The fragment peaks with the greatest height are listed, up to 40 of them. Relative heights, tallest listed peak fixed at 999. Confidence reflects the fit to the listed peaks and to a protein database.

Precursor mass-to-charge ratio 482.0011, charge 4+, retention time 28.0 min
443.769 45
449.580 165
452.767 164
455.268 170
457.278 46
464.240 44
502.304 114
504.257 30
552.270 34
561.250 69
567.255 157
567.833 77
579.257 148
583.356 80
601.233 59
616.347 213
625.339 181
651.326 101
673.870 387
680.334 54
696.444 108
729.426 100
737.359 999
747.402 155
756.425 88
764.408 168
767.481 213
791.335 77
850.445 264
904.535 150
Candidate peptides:
1) DGMKFPDMVHALKPNPK, probability 99%
Theoretical neutral mass: 1923.9699 Da | Mass error: +2.8 ppm | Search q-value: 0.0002 | Residues whose order the peaks leave open: D1-K4, P14-K17
Peak assignments: y4 at 455.268, y5 at 583.356, y6 at 696.444, y7 at 767.481, y8 at 904.535, y8^2 at 452.767, y9^2 at 502.304, y10^2 at 567.833, y11^2 at 625.339, y12^2 at 673.870, y12^3 at 449.580, y13^2 at 747.402, b5 at 579.257, b7 at 791.335, b5-18 at 561.250

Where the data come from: The sample material stems from Arabidopsis thaliana. Sample conditions: material: rosette leaf, StrepTactin affinity eluate. Digestion protease: trypsin. Data were collected on Q Exactive.